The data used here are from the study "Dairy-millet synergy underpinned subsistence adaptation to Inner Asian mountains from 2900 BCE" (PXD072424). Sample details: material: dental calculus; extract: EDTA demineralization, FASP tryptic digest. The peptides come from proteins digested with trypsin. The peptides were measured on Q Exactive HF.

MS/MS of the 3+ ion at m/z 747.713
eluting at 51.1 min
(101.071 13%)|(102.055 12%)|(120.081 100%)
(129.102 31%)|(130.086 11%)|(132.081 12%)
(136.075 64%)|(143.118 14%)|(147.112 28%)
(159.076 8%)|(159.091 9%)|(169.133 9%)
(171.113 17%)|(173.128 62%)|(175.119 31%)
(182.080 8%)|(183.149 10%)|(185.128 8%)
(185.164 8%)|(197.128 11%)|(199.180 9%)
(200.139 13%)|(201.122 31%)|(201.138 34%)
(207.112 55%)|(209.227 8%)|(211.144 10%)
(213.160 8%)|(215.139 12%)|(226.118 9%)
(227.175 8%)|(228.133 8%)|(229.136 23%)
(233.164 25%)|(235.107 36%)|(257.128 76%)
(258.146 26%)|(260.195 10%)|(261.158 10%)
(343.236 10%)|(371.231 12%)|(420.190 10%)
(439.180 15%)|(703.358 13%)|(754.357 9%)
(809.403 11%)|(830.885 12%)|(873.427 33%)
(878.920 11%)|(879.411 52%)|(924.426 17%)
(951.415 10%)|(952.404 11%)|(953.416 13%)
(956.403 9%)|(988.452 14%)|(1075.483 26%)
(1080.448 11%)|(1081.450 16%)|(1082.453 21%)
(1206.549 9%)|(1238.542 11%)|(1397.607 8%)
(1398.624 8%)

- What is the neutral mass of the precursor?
  With 1.00728 as the proton mass, (m/z − 1.00728) × 3 = 2240.117 Da.

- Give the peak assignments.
  * 136.08 = immonium Y
* 173.13 = a2
* 879.41 = y14++
* 175.12 = y1
* 201.12 = b2
* 258.15 = b3
* 439.18 = int(PPQ(+0.98)N(+0.98))
* 102.06 = immonium E
* 371.23 = b4
* 830.89 = y13++
* 343.24 = a4
* 754.36 = y5
* 956.40 = y7
* 1206.55 = y9
* 159.09 = immonium W

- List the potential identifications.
  TVGLLPPQ(+0.98)N(+0.98)IHISDEWYTR, probability 0.95

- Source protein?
  Collagen alpha-1(XII) chain (COL12A1, Q99715), residues 2113 to 2131.